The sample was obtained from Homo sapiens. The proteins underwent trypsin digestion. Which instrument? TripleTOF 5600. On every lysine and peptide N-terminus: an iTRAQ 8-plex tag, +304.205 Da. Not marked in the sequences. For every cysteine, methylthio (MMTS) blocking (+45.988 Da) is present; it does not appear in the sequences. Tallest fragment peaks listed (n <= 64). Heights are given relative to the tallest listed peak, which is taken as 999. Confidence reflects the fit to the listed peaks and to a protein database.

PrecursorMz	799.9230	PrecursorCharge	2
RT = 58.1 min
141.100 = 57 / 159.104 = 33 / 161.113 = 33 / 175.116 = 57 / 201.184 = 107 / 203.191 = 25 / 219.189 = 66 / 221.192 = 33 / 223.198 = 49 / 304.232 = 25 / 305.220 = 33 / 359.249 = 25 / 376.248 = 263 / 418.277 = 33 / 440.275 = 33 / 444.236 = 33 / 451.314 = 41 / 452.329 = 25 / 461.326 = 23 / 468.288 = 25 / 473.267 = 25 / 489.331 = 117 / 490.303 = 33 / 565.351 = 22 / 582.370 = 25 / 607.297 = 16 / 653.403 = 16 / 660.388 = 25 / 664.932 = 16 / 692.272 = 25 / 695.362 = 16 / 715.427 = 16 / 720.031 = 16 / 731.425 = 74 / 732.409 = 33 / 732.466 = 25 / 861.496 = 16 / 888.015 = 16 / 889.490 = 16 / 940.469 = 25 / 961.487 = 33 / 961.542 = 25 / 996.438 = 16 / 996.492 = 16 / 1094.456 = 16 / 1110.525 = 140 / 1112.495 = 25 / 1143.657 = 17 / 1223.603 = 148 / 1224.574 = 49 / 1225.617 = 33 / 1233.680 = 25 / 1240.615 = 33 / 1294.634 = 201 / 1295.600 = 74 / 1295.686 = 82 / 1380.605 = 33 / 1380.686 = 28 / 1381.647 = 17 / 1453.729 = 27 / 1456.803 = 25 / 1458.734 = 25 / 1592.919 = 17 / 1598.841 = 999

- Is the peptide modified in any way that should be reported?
  No modifications to list.

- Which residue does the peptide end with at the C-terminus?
  Arginine, R.

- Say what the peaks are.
  y1 at 175.116, y6 at 660.388, y7 at 731.425, y10 at 1110.525, y11 at 1223.603, b1 at 376.248, b2 at 489.331, b7 at 996.492, b9 at 1240.615, p at 1598.841

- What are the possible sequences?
  AICTEAGLMALR
Confidence in the match: 99%

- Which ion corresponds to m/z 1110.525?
  Ion y10 is the peak at m/z 1110.525: the last 10 residues (CTEAGLMALR), charge 1+.

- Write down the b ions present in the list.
  b1, b2, b7 and b9.